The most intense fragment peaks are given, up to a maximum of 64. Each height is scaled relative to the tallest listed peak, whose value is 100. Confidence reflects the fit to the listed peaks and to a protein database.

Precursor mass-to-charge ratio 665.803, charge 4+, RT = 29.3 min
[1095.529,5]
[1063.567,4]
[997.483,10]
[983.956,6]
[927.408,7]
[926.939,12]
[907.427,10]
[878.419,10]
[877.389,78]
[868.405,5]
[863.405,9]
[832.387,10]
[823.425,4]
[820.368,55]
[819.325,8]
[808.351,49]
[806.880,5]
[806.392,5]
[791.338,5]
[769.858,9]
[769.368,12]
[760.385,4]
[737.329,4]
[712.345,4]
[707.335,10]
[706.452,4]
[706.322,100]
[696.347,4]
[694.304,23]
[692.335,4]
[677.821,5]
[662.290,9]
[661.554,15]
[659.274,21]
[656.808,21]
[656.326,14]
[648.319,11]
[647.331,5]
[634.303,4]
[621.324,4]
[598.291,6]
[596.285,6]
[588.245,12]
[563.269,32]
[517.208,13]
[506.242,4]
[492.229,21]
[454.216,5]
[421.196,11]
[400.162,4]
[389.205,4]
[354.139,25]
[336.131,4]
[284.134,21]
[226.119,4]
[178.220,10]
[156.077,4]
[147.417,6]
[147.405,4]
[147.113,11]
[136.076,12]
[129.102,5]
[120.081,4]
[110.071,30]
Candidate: SEHYAAPQLHGYGPMNVNMAAHHGA
Certainty: almost certain, 99%
Formula: C115H166N36O34S2
Bond coverage: 16 of 24
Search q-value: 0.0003
Order taken from the database: S1-H3, P7-L9, H10-G11, P14-M15, H23-A25
Annotated peaks:
[1095.529,5] unknown
[1063.567,4] unknown
[997.483,10] b9
[983.956,6] b18 2+
[927.408,7] unknown
[926.939,12] b17 2+
[907.427,10] y9
[878.419,10] unknown
[877.389,78] b16 2+
[868.405,5] b16-H2O 2+
[863.405,9] unknown
[832.387,10] y16 2+
[823.425,4] unknown
[820.368,55] b15 2+
[819.325,8] unknown
[808.351,49] y8
[806.880,5] unknown
[806.392,5] unknown
[791.338,5] y8-NH3
[769.858,9] unknown
[769.368,12] unknown
[760.385,4] unknown
[737.329,4] unknown
[712.345,4] unknown
[707.335,10] unknown
[706.452,4] unknown
[706.322,100] b13 2+
[696.347,4] int PQLHGY
[694.304,23] y7
[692.335,4] unknown
[677.821,5] b12 2+
[662.290,9] unknown
[661.554,15] p-NH3 4+
[659.274,21] b6
[656.808,21] unknown
[656.326,14] b18 3+
[648.319,11] unknown
[647.331,5] unknown
[634.303,4] unknown
[621.324,4] unknown
[598.291,6] unknown
[596.285,6] b11 2+
[588.245,12] b5
[563.269,32] y6
[517.208,13] b4
[506.242,4] unknown
[492.229,21] y5
[454.216,5] y9 2+
[421.196,11] y4
[400.162,4] int GPMN
[389.205,4] unknown
[354.139,25] b3
[336.131,4] b3-H2O
[284.134,21] y3
[226.119,4] int PQ
[178.220,10] unknown
[156.077,4] unknown
[147.417,6] unknown
[147.405,4] unknown
[147.113,11] unknown
[136.076,12] Imm-Y
[129.102,5] unknown
[120.081,4] unknown
[110.071,30] Imm-H

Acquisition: Sample conditions: run type: standard; material: synthetic tryptic peptide pool. The fragmentation method was HCD, and the measurements were made on Orbitrap Fusion ETD. Origin: chemical peptide synthesis.